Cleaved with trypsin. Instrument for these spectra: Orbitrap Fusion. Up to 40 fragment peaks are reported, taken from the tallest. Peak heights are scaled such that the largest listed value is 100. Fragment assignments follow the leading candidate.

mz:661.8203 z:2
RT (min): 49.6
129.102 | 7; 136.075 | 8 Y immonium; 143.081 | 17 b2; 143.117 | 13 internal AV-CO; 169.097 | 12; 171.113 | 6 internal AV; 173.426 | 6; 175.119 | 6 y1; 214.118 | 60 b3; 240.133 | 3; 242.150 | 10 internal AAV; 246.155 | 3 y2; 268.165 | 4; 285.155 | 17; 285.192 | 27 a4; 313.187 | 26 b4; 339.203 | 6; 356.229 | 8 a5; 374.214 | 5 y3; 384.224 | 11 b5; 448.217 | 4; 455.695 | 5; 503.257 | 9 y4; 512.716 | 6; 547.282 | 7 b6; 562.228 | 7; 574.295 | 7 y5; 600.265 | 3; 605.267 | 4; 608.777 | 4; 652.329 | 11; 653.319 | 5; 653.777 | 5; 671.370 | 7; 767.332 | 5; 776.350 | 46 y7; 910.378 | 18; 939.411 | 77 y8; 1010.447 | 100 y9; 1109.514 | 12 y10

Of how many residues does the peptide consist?
Residue count: 13.

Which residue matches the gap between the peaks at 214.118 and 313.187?
Observed difference: 99.069. Matching residue: valine (V). Residue mass: 99.068.

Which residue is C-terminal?
R = arginine.

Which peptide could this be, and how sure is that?
#1 AAAVAYDSAEQAR (confidence 99%)

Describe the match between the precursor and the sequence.
With a calculated m/z of 661.8204, the error comes to -0.1 ppm.